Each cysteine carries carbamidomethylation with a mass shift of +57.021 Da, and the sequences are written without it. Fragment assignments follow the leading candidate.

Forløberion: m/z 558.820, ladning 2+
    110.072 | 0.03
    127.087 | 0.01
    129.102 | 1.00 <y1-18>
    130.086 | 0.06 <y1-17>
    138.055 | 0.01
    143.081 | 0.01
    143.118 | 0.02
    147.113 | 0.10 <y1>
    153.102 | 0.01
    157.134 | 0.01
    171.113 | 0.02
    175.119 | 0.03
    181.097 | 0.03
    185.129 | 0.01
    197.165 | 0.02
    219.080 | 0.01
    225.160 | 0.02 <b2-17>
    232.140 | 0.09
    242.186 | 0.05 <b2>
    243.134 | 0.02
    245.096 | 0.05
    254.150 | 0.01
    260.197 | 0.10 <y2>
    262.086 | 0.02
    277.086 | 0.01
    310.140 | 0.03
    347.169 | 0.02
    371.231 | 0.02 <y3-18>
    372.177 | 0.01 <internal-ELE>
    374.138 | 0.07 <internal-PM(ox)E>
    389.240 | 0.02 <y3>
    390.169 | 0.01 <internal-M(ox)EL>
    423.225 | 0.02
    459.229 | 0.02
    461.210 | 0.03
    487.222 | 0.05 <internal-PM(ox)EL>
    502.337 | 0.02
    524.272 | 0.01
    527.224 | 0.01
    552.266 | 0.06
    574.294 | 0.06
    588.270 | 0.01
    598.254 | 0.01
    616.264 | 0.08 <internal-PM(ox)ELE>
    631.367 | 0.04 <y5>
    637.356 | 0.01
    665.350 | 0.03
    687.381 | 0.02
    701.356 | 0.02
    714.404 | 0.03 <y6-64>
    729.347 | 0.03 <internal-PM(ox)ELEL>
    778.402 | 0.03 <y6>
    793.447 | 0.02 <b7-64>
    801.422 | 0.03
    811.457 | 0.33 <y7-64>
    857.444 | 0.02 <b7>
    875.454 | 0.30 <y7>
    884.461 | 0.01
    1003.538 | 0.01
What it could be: {"LKPM(ox)ELELK": "99%"}
Modifications: oxidation on M4; Theoretical neutral mass: 1115.6260 Da; Share of listed intensity explained: 73%; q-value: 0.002; Order not fixed by the main ion series: L1-K2, E5-L6

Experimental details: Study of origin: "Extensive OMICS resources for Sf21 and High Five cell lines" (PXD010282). Species in the dataset: Spodoptera frugiperda and Trichoplusia ni. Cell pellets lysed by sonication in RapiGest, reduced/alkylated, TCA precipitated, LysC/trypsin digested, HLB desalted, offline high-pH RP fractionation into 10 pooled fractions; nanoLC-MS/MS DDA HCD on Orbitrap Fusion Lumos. Proteins were proteolysed with trypsin. Fragment m/z values are singly charged equivalents where a charge could be assigned, and as recorded otherwise.